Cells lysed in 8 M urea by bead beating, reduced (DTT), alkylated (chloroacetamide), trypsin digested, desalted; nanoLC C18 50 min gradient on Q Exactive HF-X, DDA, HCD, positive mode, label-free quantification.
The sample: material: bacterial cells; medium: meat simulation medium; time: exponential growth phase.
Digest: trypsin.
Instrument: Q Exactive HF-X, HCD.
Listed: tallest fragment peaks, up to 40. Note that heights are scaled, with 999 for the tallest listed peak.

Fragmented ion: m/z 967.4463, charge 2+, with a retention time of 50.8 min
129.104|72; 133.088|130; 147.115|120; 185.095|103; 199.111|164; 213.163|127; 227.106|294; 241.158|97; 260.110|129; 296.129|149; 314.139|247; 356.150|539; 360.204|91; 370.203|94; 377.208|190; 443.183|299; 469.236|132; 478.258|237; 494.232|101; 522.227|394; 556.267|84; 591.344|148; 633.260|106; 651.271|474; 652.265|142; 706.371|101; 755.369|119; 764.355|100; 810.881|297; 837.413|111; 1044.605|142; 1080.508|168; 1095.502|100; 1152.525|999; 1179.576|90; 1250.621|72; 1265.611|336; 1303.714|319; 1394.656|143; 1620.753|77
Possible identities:
1) EPSPEEIGEEMDLTTEK (99%)
Chemical formula: C80H128N18O35S
Monoisotopic mass: 1932.8510 Da
Precursor error: +14.0 ppm
Matched intensity: 74%
Cleavages seen: 12 of 16
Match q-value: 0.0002
Protein's organism: Brochothrix thermosphacta
Observed mass: 1932.878 Da
Order taken from the database: E1-P2, P4-E5, T15-E16
Assignments:
y1-H2O	129.104
y1	147.115
internal PS	185.095
a2	199.111
b2	227.106
b3-H2O	296.129
b3	314.139
internal PEE	356.150
y3	377.208
internal SPEE	443.183
internal PEEI	469.236
y4	478.258
b5-H2O	522.227
y5	591.344
b6-H2O	651.271
y6	706.371
b7-H2O	764.355
y14 2+	810.881
y7	837.413
y9	1095.502
y10	1152.525
y11	1265.611
y12	1394.656
y14	1620.753